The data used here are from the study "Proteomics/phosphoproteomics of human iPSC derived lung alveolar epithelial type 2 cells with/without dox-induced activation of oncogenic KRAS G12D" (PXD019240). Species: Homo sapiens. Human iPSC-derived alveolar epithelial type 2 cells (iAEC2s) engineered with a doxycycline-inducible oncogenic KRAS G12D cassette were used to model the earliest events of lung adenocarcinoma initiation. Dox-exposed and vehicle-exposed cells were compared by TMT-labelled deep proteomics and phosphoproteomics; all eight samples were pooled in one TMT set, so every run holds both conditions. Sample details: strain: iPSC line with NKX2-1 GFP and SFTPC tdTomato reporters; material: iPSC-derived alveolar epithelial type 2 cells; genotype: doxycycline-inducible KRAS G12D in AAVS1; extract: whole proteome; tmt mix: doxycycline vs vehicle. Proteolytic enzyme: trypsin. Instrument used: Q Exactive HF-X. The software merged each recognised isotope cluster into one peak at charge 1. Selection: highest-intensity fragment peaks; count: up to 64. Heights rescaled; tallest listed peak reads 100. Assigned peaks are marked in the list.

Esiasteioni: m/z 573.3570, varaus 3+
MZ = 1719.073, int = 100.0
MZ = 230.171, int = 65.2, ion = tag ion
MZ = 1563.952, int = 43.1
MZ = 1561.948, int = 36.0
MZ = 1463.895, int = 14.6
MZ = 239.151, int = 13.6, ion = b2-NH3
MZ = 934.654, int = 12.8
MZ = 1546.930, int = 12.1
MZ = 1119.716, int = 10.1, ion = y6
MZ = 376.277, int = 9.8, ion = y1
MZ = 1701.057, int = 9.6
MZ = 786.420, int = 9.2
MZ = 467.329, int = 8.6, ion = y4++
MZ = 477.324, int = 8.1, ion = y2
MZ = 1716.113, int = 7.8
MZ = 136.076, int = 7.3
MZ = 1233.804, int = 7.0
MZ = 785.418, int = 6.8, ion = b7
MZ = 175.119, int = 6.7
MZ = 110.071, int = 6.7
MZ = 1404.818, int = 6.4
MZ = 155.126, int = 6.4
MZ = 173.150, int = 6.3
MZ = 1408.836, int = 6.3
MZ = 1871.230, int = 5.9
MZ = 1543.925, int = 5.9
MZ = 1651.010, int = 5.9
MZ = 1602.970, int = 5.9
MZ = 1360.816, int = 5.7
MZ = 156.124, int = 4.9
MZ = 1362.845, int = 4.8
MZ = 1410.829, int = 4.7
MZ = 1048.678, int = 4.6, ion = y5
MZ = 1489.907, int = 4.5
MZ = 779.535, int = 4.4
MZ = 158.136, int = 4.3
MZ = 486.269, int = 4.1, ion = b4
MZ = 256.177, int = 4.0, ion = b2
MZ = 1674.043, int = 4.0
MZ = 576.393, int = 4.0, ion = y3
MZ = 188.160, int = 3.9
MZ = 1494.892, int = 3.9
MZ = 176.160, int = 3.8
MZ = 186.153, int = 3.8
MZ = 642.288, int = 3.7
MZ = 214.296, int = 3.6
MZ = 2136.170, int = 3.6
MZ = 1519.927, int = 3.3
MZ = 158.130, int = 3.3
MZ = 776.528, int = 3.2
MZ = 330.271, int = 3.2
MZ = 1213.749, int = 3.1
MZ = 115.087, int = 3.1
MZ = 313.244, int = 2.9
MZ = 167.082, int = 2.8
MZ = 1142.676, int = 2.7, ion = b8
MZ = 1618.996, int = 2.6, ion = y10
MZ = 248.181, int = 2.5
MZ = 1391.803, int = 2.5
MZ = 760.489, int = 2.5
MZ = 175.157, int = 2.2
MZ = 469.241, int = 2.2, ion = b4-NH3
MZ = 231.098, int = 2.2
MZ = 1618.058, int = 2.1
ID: VRTELADK[TMT6plex]VTK[TMT6plex]
ID confidence: 0.90
Runners-up: none
Elemental formula: C70[13C]8H138N18[15N]2O22 | Calculated monoisotopic mass: 1717.0504 Da | Precursor error: -0.7 ppm | Explained intensity: 26% | Backbone bonds with an ion: 9 of 10 | From protein: Myosin-9 (MYH9, P35579) | Location: 1267-1277 | Protein's organism: Homo sapiens | Observed mass: 1717.049 Da